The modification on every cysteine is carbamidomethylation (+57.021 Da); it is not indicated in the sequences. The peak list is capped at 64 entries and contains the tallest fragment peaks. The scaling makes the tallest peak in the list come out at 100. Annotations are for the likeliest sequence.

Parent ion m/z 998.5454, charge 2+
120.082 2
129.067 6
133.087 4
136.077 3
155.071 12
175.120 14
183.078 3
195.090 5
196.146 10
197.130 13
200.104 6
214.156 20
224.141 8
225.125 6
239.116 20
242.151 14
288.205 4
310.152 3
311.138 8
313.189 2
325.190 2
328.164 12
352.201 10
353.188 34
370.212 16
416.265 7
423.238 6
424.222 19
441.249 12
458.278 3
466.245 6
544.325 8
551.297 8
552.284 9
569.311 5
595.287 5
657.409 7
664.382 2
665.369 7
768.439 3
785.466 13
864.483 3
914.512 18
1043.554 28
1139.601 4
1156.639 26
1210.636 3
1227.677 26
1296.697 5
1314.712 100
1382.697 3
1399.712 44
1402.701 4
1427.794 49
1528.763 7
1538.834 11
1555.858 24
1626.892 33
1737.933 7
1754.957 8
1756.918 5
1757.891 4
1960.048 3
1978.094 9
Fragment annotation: 175.120 y(1) +R, 288.205 y(2) +I, 416.265 y(3) +Q, 544.325 y(4) +Q, 657.409 y(5) +L, 785.466 y(6) +Q, 914.512 y(7) +E, 1043.554 y(8) +E, 1156.639 y(9) +L, 1227.677 y(10) +A, 1314.712 y(11) +S, 1427.794 y(12) +I, 1555.858 y(13) +Q, 1626.892 y(14) +A, 1754.957 y(15) +Q, 242.151 b(2) +QI, 370.212 b(3) +Q, 441.249 b(4) +A, 569.311 b(5) +Q, 768.439 y(6)-NH3, 1296.697 y(11)-H2O, 1538.834 y(13)-NH3, 1737.933 y(15)-NH3, 224.141 b(2)-H2O, 225.125 b(2)-NH3, 352.201 b(3)-H2O, 353.188 b(3)-NH3, 423.238 b(4)-H2O, 424.222 b(4)-NH3, 551.297 b(5)-H2O, 552.284 b(5)-NH3, 664.382 b(6)-H2O, 665.369 b(6)-NH3, 214.156 a(2), 200.104 int. QA, 313.189 int. IQA, 328.164 int. QAQ
Rank 1: QIQAQISALEEQLQQIR, probability 0.99
PTMs: none
Chemical formula: C85H146N26O29
Theoretical neutral mass: 1995.0749 Da
Matched intensity: 75%
Taxon: Homo sapiens
Precursor neutral mass: 1995.076 Da
Peptide ends: one end was not made by the enzyme
Order not shown by the fragments: Q1-I2

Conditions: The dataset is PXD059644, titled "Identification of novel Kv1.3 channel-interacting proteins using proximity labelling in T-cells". The sample was sourced from Homo sapiens. Experimental condition: strain: Jurkat clone E6-1; material: cells; medium: RPMI-1640 with 10% FBS. The peptides come from proteins digested with trypsin. Recorded on Q Exactive. The software merged each recognised isotope cluster into one peak at charge 1.